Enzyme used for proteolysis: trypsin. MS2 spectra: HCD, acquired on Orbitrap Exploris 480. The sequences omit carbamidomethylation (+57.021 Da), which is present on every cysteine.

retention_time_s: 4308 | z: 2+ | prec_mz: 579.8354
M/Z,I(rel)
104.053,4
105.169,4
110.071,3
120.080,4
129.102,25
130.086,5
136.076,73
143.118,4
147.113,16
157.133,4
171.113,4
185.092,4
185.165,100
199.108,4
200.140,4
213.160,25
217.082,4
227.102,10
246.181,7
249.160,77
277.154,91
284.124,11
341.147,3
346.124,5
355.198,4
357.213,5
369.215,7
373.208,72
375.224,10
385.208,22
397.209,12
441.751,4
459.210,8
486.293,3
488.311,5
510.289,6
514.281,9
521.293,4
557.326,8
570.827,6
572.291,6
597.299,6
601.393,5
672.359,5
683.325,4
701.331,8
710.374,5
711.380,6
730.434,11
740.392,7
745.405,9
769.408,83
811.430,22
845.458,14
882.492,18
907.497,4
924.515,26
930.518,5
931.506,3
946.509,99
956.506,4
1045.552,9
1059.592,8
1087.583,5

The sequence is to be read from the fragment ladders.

The precursor has m/z 579.8354 and charge 2+, which gives a neutral mass of 1157.656 Da.

y series, reading in from the C-terminus, initial value water plus a proton (19.018):
y1 147.113: +128.095 = K
y2 246.181: +99.068 = V
y3 375.224: +129.043 = E
y4 488.311: +113.087 = L/I
y5 601.393: +113.082 = L/I
y6 730.434: +129.041 = E
y7 845.458: +115.024 = D
y8 946.509: +101.051 = T
y9 1059.592: +113.083 = L/I
Remaining mass between the last y ion and MH+: 99.07 = V

VITDELIEVK, calculated mass 1157.654 Da, is the peptide that was matched. The mass differences alone cannot distinguish L from I.

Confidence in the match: 99%
Fragment annotation: y1-H2O (129.102), y1-NH3 (130.086), y1 (147.113), a2 (185.165), b2 (213.160), y2 (246.181), int TDE (346.124), y3-H2O (357.213), y3 (375.224), int ITDE (459.210), y4 (488.311), y9-H2O^2 (521.293), parent-H2O^2 (570.827), y5 (601.393), y6 (730.434), y7 (845.458), y8 (946.509), y9 (1059.592)
Likely interfering peptide: IYIPDAIPEK, charge 2, m/z 579.83; its peaks: b2 (277.154), y3 (373.208), y4 (486.293), y5 (557.326), y6 (672.359), y7 (769.408), y8 (882.492), y9 (1045.552)